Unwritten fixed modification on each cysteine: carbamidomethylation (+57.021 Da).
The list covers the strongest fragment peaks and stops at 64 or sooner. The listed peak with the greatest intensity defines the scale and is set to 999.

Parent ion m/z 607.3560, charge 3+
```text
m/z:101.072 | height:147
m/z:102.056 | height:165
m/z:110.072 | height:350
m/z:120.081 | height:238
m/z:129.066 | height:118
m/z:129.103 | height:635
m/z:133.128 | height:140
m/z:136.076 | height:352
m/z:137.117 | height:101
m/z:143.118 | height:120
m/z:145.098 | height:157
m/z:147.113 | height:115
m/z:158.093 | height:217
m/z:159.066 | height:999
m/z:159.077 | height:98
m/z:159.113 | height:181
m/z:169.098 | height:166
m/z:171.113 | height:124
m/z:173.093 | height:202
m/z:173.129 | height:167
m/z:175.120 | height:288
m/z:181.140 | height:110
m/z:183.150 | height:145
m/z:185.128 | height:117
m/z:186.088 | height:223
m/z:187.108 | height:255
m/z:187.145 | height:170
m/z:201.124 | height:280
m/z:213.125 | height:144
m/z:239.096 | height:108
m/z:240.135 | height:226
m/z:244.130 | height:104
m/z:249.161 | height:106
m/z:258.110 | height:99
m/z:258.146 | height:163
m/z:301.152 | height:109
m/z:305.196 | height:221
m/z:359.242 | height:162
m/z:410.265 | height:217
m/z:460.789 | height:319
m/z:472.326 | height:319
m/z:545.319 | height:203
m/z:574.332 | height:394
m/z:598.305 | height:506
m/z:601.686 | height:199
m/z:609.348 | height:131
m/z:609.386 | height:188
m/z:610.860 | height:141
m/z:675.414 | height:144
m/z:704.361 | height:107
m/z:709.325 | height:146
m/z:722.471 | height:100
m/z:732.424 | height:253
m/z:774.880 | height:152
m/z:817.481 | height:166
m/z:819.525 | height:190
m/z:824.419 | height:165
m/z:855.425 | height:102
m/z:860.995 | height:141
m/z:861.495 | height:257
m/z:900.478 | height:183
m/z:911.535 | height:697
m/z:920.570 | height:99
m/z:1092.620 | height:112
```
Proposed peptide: VSAVDKKGDTPLHIAIR
Match confidence: 99%
Mods: none | Molecular formula: C80H138N24O24 | Share of listed intensity explained: 42% | Bond coverage: 13 of 16 | From protein: Kinase D-interacting substrate of 220 kDa (KIDINS220, Q9ULH0) | Observed mass: 1819.046 Da
Identified fragments:
110.072 → imm H
158.093 → y(1)-NH3
159.113 → a(2)
169.098 → b(2)-H2O
175.120 → y(1)
187.108 → b(2)
240.135 → b(3)-H2O
258.146 → b(3)
301.152 → int KGD
305.196 → y(5)^2
359.242 → y(3)
410.265 → y(7)^2
460.789 → y(8)^2
472.326 → y(4)
545.319 → y(15)^3
574.332 → y(16)^3
609.386 → y(5)
610.860 → y(11)^2
722.471 → y(6)
732.424 → y(13)^2
817.481 → y(15)^2
819.525 → y(7)
860.995 → y(16)^2
861.495 → y(16)^2 M+1
900.478 → b(9)
920.570 → y(8)
1092.620 → y(10)

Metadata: Sample origin: Homo sapiens. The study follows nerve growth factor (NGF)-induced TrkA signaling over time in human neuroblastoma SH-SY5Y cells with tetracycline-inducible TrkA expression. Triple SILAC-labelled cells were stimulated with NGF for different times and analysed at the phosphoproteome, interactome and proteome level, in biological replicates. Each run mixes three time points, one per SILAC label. Sample conditions: strain: SH-SY5Y; material: cells; genotype: tetracycline-inducible TrkA expression, induced; treatment: NGF, unstimulated control (SILAC mix); method: Q Exactive, triple SILAC labelling; extract: TrkA interactome pull-down; silac time points: 0, 5, 10 min. Proteins were digested with trypsin. Acquired with HCD fragmentation.